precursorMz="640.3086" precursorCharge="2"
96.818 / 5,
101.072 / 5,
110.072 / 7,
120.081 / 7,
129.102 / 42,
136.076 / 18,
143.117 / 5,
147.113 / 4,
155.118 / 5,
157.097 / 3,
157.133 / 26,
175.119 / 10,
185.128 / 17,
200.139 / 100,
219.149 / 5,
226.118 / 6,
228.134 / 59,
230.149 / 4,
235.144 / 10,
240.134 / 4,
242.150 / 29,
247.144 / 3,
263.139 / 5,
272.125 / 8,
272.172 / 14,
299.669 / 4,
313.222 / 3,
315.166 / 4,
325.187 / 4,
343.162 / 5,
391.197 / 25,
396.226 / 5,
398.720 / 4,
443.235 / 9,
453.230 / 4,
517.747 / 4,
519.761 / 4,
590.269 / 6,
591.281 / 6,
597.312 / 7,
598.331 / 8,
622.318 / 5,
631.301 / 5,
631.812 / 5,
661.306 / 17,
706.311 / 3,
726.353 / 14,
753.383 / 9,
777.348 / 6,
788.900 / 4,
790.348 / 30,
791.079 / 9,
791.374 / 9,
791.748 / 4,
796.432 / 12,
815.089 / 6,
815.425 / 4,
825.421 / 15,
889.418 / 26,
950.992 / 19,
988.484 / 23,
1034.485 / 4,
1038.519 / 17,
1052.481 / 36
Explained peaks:
- y1, 175.12
- y2, 272.17
- y4, 443.24
- y5, 590.27
- y6, 661.31
- y7, 790.35
- y8, 889.42
- y9, 1052.48
- b2, 228.13
- b3, 391.20
- y6-CH4SO, 597.31
- y7-CH4SO, 726.35
- y8-CH4SO, 825.42
- y9-CH4SO, 988.48
- a2, 200.14
- prec-H2O^2, 631.30
- internal-YV-CO, 235.14
- internal-YV, 263.14
- imm. Y, 136.08
Ranking: {"(+57.02)-GLYVEAM(+15.99)GNPR": "likely, 65%"}
Neutral mass: 1278.603 Da

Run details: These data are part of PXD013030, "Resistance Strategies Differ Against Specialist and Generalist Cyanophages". Sample conditions: organism: Synechococcus; treatment: cyanophage infection. enzyme=trypsin. Fragmentation by HCD; spectra measured on Q Exactive.